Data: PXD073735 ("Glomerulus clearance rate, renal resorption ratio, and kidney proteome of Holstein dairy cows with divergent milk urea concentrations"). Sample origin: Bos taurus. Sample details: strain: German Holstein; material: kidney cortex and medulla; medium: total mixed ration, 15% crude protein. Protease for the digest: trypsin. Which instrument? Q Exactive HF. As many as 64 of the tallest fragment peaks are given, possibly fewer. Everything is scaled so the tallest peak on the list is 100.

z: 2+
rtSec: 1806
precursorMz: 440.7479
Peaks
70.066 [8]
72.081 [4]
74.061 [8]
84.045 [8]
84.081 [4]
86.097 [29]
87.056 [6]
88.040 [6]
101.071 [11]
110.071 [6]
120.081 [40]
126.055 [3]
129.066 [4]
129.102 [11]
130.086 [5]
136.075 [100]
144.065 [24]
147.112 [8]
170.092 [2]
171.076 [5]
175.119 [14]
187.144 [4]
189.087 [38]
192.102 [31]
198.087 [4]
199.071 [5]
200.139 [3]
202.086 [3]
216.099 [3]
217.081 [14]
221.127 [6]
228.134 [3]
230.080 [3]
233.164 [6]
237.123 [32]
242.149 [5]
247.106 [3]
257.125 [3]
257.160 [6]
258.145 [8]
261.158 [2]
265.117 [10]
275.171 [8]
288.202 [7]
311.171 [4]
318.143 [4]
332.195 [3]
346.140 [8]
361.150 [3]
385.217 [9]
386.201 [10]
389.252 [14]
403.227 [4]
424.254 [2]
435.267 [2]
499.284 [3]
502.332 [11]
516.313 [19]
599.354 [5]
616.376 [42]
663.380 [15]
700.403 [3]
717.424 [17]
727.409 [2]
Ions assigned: 175.119 y1; 288.202 y2; 389.252 y3; 502.332 y4; 616.376 y5; 717.424 y6; 265.117 b2; 599.354 y5-17; 700.403 y6-17; 247.106 b2-18; 361.150 b3-18; 237.123 a2; 198.087 int. TN-18; 200.139 int. NL-28; 216.099 int. TN; 228.134 int. NL; 74.061 Imm-T; 86.097 Imm-L/I; 87.056 Imm-N; 136.075 Imm-Y
Match: YTNLTLR - almost certain
Modifications: none
Formula: C39H65N11O12
Theoretical neutral mass: 879.4814 Da
Precursor error: -0.2 ppm
Matched intensity: 46%
Backbone bonds with an ion: 6 of 6
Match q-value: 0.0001
Protein: WD repeat-containing protein 1 (WDR1, Q2KJH4)
Organism: Bos taurus
Order not shown by the fragments: none